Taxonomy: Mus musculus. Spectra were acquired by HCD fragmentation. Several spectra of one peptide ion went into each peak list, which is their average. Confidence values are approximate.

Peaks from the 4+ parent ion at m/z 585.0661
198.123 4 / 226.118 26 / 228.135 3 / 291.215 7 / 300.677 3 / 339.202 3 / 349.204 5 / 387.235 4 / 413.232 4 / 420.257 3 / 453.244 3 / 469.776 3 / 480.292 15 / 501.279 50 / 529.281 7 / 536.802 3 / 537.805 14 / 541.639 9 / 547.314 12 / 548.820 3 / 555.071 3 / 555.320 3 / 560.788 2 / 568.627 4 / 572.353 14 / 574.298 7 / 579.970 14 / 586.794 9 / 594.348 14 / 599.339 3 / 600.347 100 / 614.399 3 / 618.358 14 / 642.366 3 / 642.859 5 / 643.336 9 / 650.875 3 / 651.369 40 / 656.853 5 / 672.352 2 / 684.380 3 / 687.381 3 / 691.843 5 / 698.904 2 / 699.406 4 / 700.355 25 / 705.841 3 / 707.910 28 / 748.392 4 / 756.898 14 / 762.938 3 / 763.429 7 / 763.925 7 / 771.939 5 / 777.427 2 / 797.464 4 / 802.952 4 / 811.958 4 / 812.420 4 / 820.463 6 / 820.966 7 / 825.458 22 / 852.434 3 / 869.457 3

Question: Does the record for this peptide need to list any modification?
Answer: Yes. Modification(s): an iTRAQ 4-plex tag on the N-terminus, an iTRAQ 4-plex tag on K11, phosphorylation on S12 and an iTRAQ 4-plex tag on K16.

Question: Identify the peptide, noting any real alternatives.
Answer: [iTRAQ4plex]-LENVPQLNLDK[iTRAQ4plex]S[Phospho]PTEK[iTRAQ4plex] (98%)

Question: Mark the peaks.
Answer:
- int PQ-CO, 198.123
- int PQ, 226.118
- int LN, 228.135
- y1+, 291.215
- y4-H2O++, 300.677
- int PQL, 339.202
- b2+, 387.235
- y2+, 420.257
- int PQLN, 453.244
- y6-H3PO4++, 480.292
- b3+, 501.279
- y6++, 529.281
- y7-H3PO4++, 537.805
- a4+, 572.353
- y12+++, 579.970
- y7++, 586.794
- y8-H3PO4++, 594.348
- b4+, 600.347
- y4+, 618.358
- y8++, 643.336
- y9-H3PO4++, 651.369
- y5-H3PO4+, 687.381
- y9-NH3++, 691.843
- y9++, 700.355
- y10-H3PO4++, 707.910
- y10-NH3++, 748.392
- y10++, 756.898
- y11-H3PO4++, 771.939
- a6+, 797.464
- y11-NH3++, 812.420
- y12-H3PO4++, 820.463
- y12-H3PO4++ isotope, 820.966
- b6+, 825.458
- y12++, 869.457